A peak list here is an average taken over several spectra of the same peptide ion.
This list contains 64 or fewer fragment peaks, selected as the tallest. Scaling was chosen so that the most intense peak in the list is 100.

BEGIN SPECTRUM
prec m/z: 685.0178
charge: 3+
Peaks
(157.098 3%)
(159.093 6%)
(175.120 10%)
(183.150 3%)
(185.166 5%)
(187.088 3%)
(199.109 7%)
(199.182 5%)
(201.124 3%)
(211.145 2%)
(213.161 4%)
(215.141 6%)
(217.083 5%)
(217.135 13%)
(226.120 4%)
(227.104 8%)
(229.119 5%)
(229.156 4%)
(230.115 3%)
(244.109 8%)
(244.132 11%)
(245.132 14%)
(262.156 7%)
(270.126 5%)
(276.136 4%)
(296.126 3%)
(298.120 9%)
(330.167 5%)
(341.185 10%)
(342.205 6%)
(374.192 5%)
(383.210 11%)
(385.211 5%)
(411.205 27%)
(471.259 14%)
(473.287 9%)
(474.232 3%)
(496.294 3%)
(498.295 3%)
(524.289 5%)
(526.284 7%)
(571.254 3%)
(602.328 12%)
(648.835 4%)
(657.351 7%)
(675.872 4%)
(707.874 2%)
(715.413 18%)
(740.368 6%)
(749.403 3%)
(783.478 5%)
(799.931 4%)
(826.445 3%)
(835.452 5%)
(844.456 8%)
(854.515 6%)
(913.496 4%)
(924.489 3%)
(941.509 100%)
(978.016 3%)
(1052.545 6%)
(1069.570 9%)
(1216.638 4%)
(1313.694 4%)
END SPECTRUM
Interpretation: Q[Gln->pyro-Glu]WIIDTPFQPELENAIR, firm, 99%
Calculated monoisotopic mass: 2052.0316 Da | Matched intensity: 74%
Assignments:
Imm-W 159.093
y1 175.120
int(TP) 199.109
int(ID-CO) 201.124
int(DT) 217.083
int(PF-CO) 217.135
int(QP) 226.120
int(PE) 227.104
int(ID) 229.119
int(PF) 245.132
a2 270.126
int(FQ) 276.136
b2 298.120
int(IDT) 330.167
int(IID) 342.205
a3 383.210
b3 411.205
y8++ 471.259
y4 473.287
int(TPFQ) 474.232
a4 496.294
b4 524.289
y9-H2O++ 526.284
y5 602.328
y11-NH3++ 648.835
y11++ 657.351
y12++ 707.874
y6 715.413
b6 740.368
y7-H2O 826.445
y7 844.456
y8-NH3 924.489
y8 941.509
y9-NH3 1052.545
y9 1069.570
y10 1216.638
y11 1313.694

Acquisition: Source species: Escherichia coli. Ions fragmented via HCD.